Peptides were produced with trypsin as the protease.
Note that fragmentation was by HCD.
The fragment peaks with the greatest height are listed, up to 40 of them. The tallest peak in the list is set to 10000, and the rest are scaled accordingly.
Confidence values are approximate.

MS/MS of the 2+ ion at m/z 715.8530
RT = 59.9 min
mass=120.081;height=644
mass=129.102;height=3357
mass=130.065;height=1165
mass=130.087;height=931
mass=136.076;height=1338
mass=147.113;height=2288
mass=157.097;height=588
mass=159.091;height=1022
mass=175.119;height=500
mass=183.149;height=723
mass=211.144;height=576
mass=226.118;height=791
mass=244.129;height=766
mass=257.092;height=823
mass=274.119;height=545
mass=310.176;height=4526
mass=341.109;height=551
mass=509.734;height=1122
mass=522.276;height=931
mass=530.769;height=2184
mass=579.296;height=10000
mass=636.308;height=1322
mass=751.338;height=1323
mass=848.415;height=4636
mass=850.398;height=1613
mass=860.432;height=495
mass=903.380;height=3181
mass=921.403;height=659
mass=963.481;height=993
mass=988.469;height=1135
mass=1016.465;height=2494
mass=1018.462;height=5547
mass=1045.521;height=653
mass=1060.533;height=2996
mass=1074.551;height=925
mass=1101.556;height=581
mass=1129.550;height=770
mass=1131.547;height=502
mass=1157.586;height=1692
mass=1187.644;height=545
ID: WSPPLVDNPDYK (firm, 99%)
Modifications: none; Precursor mass error: +2.6 ppm; Matched intensity: 52%; Measured neutral mass: 1429.691 Da; Order taken from the database: W1-S2, V6-D10
Peak assignments:
y1-H2O	129.102
y1-NH3	130.087
Y immonium	136.076
y1	147.113
W immonium	159.091
internal PL-CO	183.149
internal PL	211.144
b2	274.119
y2	310.176
y9²⁺	530.769
y10²⁺	579.296
y7	850.398
y8	963.481
y9	1060.533
y10	1157.586